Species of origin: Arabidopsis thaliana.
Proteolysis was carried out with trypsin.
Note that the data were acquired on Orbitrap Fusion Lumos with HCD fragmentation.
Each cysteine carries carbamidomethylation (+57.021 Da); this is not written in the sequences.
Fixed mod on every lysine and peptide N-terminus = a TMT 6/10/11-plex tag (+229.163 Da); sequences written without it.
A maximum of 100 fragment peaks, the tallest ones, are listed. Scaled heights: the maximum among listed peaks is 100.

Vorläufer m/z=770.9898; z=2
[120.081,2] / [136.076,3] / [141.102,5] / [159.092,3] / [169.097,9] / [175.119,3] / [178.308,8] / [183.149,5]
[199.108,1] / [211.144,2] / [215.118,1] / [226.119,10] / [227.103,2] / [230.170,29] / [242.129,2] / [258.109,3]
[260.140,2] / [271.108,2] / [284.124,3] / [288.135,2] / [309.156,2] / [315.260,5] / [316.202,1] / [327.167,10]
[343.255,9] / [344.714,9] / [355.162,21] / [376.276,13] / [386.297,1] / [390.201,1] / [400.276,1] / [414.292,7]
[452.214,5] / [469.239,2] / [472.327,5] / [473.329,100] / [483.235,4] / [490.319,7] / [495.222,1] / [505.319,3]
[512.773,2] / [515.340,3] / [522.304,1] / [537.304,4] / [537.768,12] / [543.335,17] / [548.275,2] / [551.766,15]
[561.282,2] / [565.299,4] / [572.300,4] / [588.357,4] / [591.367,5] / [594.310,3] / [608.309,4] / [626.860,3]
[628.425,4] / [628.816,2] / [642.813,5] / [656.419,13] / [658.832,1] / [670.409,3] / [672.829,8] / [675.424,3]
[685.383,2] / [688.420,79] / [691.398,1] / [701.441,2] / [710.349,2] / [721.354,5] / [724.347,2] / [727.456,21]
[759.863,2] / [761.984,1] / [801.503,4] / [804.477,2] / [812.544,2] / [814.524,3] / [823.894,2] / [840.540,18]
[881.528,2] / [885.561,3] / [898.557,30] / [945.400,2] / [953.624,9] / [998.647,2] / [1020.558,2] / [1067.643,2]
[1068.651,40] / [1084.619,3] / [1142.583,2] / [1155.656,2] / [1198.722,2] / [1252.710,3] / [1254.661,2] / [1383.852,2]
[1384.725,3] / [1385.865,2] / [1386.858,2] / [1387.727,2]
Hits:
- LAELALIDPK (tentative)
- LAELALLDPK (tentative)
The I/L forms fit the peaks equally well.
Neutral mass: 1539.965 Da
Assigned peaks (first sequence): 376.276 -> y1, 473.329 -> y2, 588.357 -> y3, 701.441 -> y4, 814.524 -> y5, 885.561 -> y6, 998.647 -> y7, 1198.722 -> y9, 343.255 -> b1, 414.292 -> b2, 543.335 -> b3, 656.419 -> b4, 727.456 -> b5, 840.540 -> b6, 953.624 -> b7, 1068.651 -> b8, 315.260 -> a1, 386.297 -> a2, 515.340 -> a3, 628.425 -> a4, 812.544 -> a6, 761.984 -> p-H2O^2, 230.170 -> cleaved tag